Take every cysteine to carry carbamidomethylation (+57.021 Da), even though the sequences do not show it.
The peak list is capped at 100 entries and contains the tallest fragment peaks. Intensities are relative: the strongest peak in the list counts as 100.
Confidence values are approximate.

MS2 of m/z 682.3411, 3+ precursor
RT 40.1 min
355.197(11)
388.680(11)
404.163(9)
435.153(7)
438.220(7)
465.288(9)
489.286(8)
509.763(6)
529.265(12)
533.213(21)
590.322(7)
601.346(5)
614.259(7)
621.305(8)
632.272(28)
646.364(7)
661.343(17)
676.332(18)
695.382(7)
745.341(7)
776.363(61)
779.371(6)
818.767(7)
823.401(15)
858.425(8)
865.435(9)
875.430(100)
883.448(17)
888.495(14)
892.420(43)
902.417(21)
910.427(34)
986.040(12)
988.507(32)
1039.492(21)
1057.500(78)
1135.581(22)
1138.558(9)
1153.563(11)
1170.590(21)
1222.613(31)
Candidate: KIGDDFFSFIVDCKEPK, probability 99%
Mods: only the fixed ones; Molecular formula: C94H141N21O28S; Calculated mass: 2043.9976 Da; Precursor error: +1.9 ppm; Matched intensity: 74%; Cleavages seen: 9 of 16; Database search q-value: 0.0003; Neutral mass: 2044.001 Da
Identified fragments:
661.343  y5
776.363  y6
388.680  y6++
875.430  y7
438.220  y7++
988.507  y8
1135.581  y9
1222.613  y10
902.417  y15++
529.265  b5
676.332  b6
823.401  b7
910.427  b8
1057.500  b9
1170.590  b10
355.197  y3-H2O
892.420  b8-H2O
1039.492  b9-H2O
1153.563  b10-NH3
404.163  internal-DCK
435.153  internal-GDDF

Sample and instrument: Species sampled: Arabidopsis thaliana. Conditions of this sample: material: rosette leaf, StrepTactin affinity eluate. Proteins were digested with trypsin. Note that the instrument was Q Exactive.